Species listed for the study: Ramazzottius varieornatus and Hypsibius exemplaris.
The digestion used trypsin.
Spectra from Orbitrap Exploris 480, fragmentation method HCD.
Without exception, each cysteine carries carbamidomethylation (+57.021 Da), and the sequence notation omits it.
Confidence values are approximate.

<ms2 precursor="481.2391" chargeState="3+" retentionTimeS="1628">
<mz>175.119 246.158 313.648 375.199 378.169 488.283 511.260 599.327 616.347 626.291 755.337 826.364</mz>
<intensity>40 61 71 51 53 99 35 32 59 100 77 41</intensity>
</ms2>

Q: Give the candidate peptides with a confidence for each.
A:
1) PRQEDEAQIEAR, 0.99

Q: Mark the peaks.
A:
175.12: y1
246.16: y2
375.20: y3
488.28: y4
616.35: y5
511.26: b4
626.29: b5
313.65: b5++
755.34: b6
378.17: b6++
826.36: b7

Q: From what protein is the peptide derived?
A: Hyaluronan/mRNA-binding protein domain-containing protein (BV898_13592, A0A1W0WAC0, Hypsibius exemplaris), residues 399 to 410.

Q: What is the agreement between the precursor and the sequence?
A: Calculated m/z 481.2392 implies an error of -0.2 ppm.

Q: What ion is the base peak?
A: m/z 626.291 corresponds to b5, i.e. the first 5 residues (PRQED), charge 1+.